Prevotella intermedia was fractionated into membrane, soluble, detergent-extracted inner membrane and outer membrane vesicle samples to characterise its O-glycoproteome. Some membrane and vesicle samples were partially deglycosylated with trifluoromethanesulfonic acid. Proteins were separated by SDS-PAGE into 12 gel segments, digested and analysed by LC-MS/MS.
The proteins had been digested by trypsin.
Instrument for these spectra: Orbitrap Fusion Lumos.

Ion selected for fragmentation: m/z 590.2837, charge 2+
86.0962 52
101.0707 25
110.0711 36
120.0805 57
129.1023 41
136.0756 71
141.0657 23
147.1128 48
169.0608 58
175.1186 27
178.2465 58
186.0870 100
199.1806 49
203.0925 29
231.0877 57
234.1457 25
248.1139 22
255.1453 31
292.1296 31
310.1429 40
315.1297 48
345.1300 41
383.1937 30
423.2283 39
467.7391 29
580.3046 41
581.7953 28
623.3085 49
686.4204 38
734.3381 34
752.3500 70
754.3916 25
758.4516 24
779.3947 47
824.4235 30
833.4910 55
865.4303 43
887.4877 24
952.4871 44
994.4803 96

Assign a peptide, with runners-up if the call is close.
1) ANELEAEIM[+31.9898]K [good]

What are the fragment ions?
86.0962 imm L/I, 129.1023 y1-H2O, 147.1128 y1, 169.0608 b2-NH3, 186.0870 b2, 310.1429 y2, 315.1297 b3, 423.2283 y3, 623.3085 y5, 734.3381 y6-H2O, 752.3500 y6, 865.4303 y7, 994.4803 y8

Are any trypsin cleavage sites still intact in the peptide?
No missed sites.

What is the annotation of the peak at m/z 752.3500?
mz=752.3500; ion=y6; description=the last 6 residues (EAEIMK), charge 1+